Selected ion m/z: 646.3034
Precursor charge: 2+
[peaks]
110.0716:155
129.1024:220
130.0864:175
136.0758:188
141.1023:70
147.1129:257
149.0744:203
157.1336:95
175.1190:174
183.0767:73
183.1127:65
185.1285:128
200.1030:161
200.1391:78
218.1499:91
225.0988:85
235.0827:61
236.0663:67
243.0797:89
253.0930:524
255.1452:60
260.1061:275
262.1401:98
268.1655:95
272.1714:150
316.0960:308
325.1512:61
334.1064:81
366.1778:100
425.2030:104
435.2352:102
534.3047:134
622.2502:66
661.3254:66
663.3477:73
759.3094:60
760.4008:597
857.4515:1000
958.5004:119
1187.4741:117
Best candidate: EGM[Oxidation]TPPEVYPR
Reliability: 99%
Error: +0.6 ppm
Share of listed intensity explained: 47%
Cleavages seen: 8 of 10
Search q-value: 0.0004
Order taken from the database: E1-M3
Ions assigned:
| m/z | ion |
|---|---|
| 136.0758 | immonium Y |
| 175.1190 | y(1) |
| 255.1452 | y(2)-17 |
| 272.1714 | y(2) |
| 316.0960 | b(3)-18 |
| 334.1064 | b(3) |
| 425.2030 | int TPPE |
| 435.2352 | y(3) |
| 534.3047 | y(4) |
| 663.3477 | y(5) |
| 760.4008 | y(6) |
| 857.4515 | y(7) |
| 958.5004 | y(8) |

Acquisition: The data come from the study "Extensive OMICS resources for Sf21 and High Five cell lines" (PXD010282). Species listed for the study: Spodoptera frugiperda and Trichoplusia ni. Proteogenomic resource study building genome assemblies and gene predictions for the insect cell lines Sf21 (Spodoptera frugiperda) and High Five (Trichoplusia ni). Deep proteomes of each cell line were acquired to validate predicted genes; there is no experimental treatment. Experimental condition: strain: Sf21; material: cells; extract: tryptic peptides, high pH reversed-phase prefractionated; method: MaxQuant Andromeda peak list, HCD FTMS. Protease: trypsin. Charge deconvolution was applied to those fragments whose charge was readable.